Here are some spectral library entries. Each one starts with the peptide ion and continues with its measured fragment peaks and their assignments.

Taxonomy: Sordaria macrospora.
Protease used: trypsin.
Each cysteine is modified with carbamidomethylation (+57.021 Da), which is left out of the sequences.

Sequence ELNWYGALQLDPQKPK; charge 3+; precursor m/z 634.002
(133.061, 4); (136.076, 22) imm. Y; (147.113, 10) y1; (159.092, 45) imm. W; (175.118, 9);
(185.165, 28); (197.128, 34); (213.159, 6); (215.139, 66) a2; (221.092, 7) int(YG);
(225.123, 13) b2-18; (226.155, 9) y2-18; (242.150, 17) y4-17^2+; (243.133, 10) b2; (244.165, 37) y2;
(248.107, 5); (258.160, 5); (273.134, 21) int(NW-28); (284.102, 6); (292.129, 12) int(YGA);
(299.190, 9) y5^2+; (301.128, 9) int(NW); (303.178, 19); (322.152, 4); (339.166, 20) b3-18;
(354.212, 35) int(PQK); (357.178, 5) b3; (372.260, 5) y3; (451.230, 29); (469.252, 4);
(480.223, 4); (497.250, 27); (542.316, 51); (597.372, 100) y5; (597.847, 8) y11^2+;
(598.368, 22); (668.341, 9); (679.377, 5) y12^2+; (679.874, 18); (682.238, 5);
(705.902, 6); (712.398, 28) y6; (741.875, 5); (755.440, 11); (761.373, 7);
(772.919, 6); (774.720, 16); (781.442, 5); (799.341, 5); (807.731, 5);
(813.285, 6); (814.438, 13); (820.959, 10); (825.479, 40) y7; (829.934, 5);
(841.512, 4); (889.479, 6); (936.517, 10) y8-17; (953.533, 29) y8; (1025.433, 4);
(1066.613, 11) y9; (1194.673, 20) y11; (1239.537, 6); (1358.760, 8)
Reliability: high

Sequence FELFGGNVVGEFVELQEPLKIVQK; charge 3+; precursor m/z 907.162
(187.071, 3) int(GE); (198.477, 4); (198.497, 2); (214.121, 2); (229.093, 4) int(GGN);
(229.116, 2) int(VE); (233.165, 6) int(LF-28); (234.998, 2); (243.135, 2) int(EL); (244.166, 2) y4^2+;
(249.124, 48) a2; (257.160, 3) y2-18; (258.143, 4) y2-17; (261.159, 4) int(LF); (275.171, 8) y2;
(277.118, 100) b2; (283.143, 2); (295.140, 2); (300.168, 3); (301.793, 3);
(328.162, 4) int(GGNV); (334.138, 4) int(GEF); (339.238, 4) int(PLK); (374.239, 4) y3; (390.202, 29) b3;
(447.231, 4); (487.322, 4) y4; (601.268, 3); (679.464, 3); (762.377, 9);
(825.558, 29) y7; (879.001, 4) y15^2+; (879.489, 14); (928.531, 6) y16^2+; (929.028, 26);
(932.444, 4); (954.587, 7) y8; (955.603, 8); (978.561, 4); (1064.096, 7);
(1065.605, 4); (1082.649, 5) y9; (1083.634, 4); (1092.095, 20) y20^2+; (1092.610, 32);
(1150.566, 4); (1157.621, 5); (1166.142, 24); (1195.735, 7) y10; (1196.723, 7);
(1207.651, 6); (1222.683, 11); (1245.600, 3); (1307.776, 5) y11-17; (1324.759, 15) y11;
(1325.785, 12); (1384.764, 3); (1423.844, 9) y12; (1570.896, 6) y13; (1571.888, 16);
(1616.375, 4); (1756.963, 10) y15; (1757.948, 20); (1855.987, 7)
Reliability: high

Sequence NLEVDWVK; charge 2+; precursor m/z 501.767
(70.065, 4); (84.045, 3) imm. E-18; (84.081, 4) imm. K-17; (86.097, 41) imm. L/I; (87.056, 7) a1;
(88.039, 22) imm. D; (102.055, 5) imm. E; (110.072, 1); (120.081, 1); (129.102, 7) y1-18;
(130.086, 6) y1-17; (136.076, 14); (138.092, 1); (141.102, 5); (143.154, 14);
(147.113, 17) y1; (155.118, 13); (159.092, 19) imm. W; (173.129, 1); (183.113, 24);
(196.303, 2); (200.139, 100) a2; (201.123, 10) int(EV-28); (211.107, 9) b2-17; (215.139, 5) int(LE-28);
(228.134, 20) b2; (229.118, 4) int(EV); (234.108, 1); (239.176, 2); (243.134, 5) int(LE);
(246.181, 12) y2; (258.160, 3); (259.122, 1); (274.118, 2) int(DW-28); (293.113, 2);
(298.140, 4); (299.139, 2); (301.838, 1); (302.115, 8) int(DW); (323.123, 5);
(326.134, 5) int(EVD-18); (340.148, 2) b3-17; (344.145, 9) int(EVD); (352.188, 1); (357.175, 7) b3;
(401.180, 10) int(VDW); (432.261, 13) y3; (449.737, 4); (484.215, 6); (484.737, 4);
(490.278, 4); (509.284, 6); (512.213, 5); (530.223, 9) int(EVDW); (537.220, 3);
(547.287, 17) y4; (624.313, 2); (629.295, 2); (646.356, 25) y5; (653.285, 2);
(757.385, 14) y6-18; (775.396, 39) y6; (888.473, 2) y7; (898.464, 5)
Reliability: high

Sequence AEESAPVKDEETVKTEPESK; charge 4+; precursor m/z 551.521
(155.075, 22); (169.133, 16) int(PV-28); (171.077, 3); (173.092, 100) a2; (175.119, 8);
(189.087, 4) int(ES-28); (197.129, 7) int(PV); (197.329, 4); (199.071, 11) int(ES-18); (199.107, 5) int(EP-28);
(201.087, 57) b2; (216.134, 10) y2-18; (217.082, 6) int(ES); (224.103, 6); (227.103, 7) int(EP);
(231.098, 8) int(ET); (234.145, 62) y2; (241.082, 6) int(EE-18); (259.092, 4) int(EE); (270.108, 8);
(310.105, 6); (314.135, 4) int(PES); (325.223, 5) int(PVK); (328.114, 7); (353.149, 3);
(381.146, 6); (389.251, 7); (399.153, 3) b4-18; (454.676, 5); (460.240, 52) y4;
(468.675, 4); (476.282, 31); (509.774, 4) y9^2+; (571.272, 5) y5-18; (572.964, 4);
(585.286, 5); (589.277, 4) y5; (589.366, 5); (690.330, 42) y6; (696.831, 6);
(698.327, 7); (699.346, 5); (702.327, 3); (703.407, 8); (742.257, 5);
(760.875, 5); (781.365, 3); (799.393, 11); (801.411, 5); (810.410, 6);
(818.425, 54) y7; (849.929, 3) y15-17^2+; (858.936, 8); (880.436, 4); (889.464, 10);
(898.445, 12); (917.483, 8) y8; (1018.533, 7) y9; (1391.649, 5) y12; (1519.739, 17) y13;
(1652.809, 11); (1715.860, 51) y15; (1984.980, 6) y18-18; (2002.964, 14) y18
Reliability: high

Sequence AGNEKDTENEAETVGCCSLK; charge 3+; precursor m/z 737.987
(167.082, 1); (173.092, 1) int(EA-28); (173.128, 5) int(TV-28); (195.077, 2); (201.087, 6) int(EA);
(201.123, 2) int(TV); (213.087, 5) int(TE-18); (216.098, 2) int(NE-28); (226.083, 4) b3-17; (231.097, 2) int(TE);
(243.109, 2) b3; (244.093, 9) int(NE); (260.199, 2) y2; (284.124, 6); (305.077, 3);
(315.130, 1) int(NEA); (347.230, 4) y3; (356.101, 2); (372.151, 7) b4; (374.111, 2);
(378.090, 1) int(GCC); (383.125, 5); (411.118, 8); (480.203, 1) b9^2+; (485.813, 1);
(500.246, 2) b5; (507.259, 7) y4; (544.728, 3) b10^2+; (550.208, 2); (557.748, 1);
(597.263, 1) b6-18; (615.273, 3) b6; (667.290, 12) y5; (698.304, 2) b7-18; (716.324, 4) b7;
(717.296, 2); (724.311, 100) y6; (760.290, 1); (794.608, 1); (810.325, 1);
(823.380, 27) y7; (827.353, 3) b8-18; (828.333, 2) b8-17; (845.361, 16) b8; (903.360, 6);
(924.427, 41) y8; (942.372, 2) b9-17; (959.407, 13) b9; (960.390, 3); (1017.443, 2);
(1035.463, 11) y9-18; (1037.471, 2); (1053.470, 29) y9; (1071.414, 5) b10-17; (1088.449, 18) b10;
(1110.046, 1); (1124.495, 12); (1142.468, 2) b11-17; (1159.475, 8) b11; (1288.527, 3) b12;
(1371.557, 3) b13-18; (1530.718, 2)
Reliability: high

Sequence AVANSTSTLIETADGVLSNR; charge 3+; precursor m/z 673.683
(141.066, 2); (143.118, 33) a2; (145.097, 4) int(TA-28); (171.113, 26) b2; (173.092, 3) int(TA);
(175.119, 11) y1; (184.111, 2); (193.097, 2); (195.076, 3); (213.087, 8) int(ET-18);
(215.140, 2) int(TL); (216.133, 2); (221.093, 2); (227.176, 2) int(LI); (231.098, 2) int(ET);
(242.149, 3) b3; (243.132, 4) int(IE); (244.092, 2) int(ADG); (255.109, 2) int(ANS-18); (272.126, 3) int(DGV);
(273.118, 2) int(ANS); (281.518, 2); (285.154, 2) int(VAN); (288.118, 3) int(TAD); (289.161, 8) y2;
(326.170, 5); (359.168, 4) y3-17; (371.165, 2); (376.193, 33) y3; (454.231, 2);
(472.249, 8) y4-17; (489.277, 61) y4; (509.230, 2); (568.275, 3); (588.344, 14) y5;
(639.310, 2); (645.368, 78) y6; (657.319, 4); (696.329, 7); (697.306, 2);
(714.344, 4) b8-18; (715.329, 4) b8-17; (732.355, 4) b8; (743.364, 3) y7-17; (752.382, 3);
(760.393, 100) y7; (788.410, 3); (809.409, 9); (810.402, 7); (813.405, 2);
(827.420, 15) b9-18; (828.404, 8) b9-17; (831.434, 47) y8; (845.428, 13) b9; (901.491, 3);
(914.466, 4) y9-18; (932.476, 40) y9; (941.490, 4) b10-17; (958.508, 8) b10; (1043.511, 21) y10-18;
(1061.523, 36) y10; (1156.576, 11); (1174.597, 13) y11; (1443.188, 3)
Reliability: high